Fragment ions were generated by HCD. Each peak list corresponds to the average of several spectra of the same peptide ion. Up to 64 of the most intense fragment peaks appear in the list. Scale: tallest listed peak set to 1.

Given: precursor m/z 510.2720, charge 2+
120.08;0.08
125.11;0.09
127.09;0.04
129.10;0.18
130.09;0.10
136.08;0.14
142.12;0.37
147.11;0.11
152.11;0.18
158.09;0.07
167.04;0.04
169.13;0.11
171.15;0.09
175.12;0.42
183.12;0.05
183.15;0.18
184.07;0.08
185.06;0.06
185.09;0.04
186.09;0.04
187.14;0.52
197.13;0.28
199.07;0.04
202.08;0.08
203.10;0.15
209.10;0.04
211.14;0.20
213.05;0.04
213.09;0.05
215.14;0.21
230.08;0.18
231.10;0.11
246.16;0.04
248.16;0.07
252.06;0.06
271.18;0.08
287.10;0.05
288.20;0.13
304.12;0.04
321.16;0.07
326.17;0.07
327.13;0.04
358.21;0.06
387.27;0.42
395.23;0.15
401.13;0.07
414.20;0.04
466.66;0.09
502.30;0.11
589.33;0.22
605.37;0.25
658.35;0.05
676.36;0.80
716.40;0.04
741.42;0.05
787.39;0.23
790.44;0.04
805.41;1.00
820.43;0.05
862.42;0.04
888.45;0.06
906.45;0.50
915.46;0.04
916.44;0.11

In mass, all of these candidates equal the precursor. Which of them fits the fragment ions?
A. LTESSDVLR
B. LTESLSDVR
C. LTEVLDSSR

(A)

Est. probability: 99%
Peaks accounted for: [(175.12, "y1"), (288.20, "y2"), (387.27, "y3"), (502.30, "y4"), (589.33, "y5"), (676.36, "y6"), (805.41, "y7"), (906.45, "y8"), (215.14, "b2"), (158.09, "y1-NH3"), (271.18, "y2-NH3"), (658.35, "y6-H2O"), (787.39, "y7-H2O"), (888.45, "y8-H2O"), (197.13, "b2-H2O"), (326.17, "b3-H2O"), (187.14, "a2"), (203.10, "int TE-CO"), (213.09, "int TE-H2O"), (231.10, "int TE")]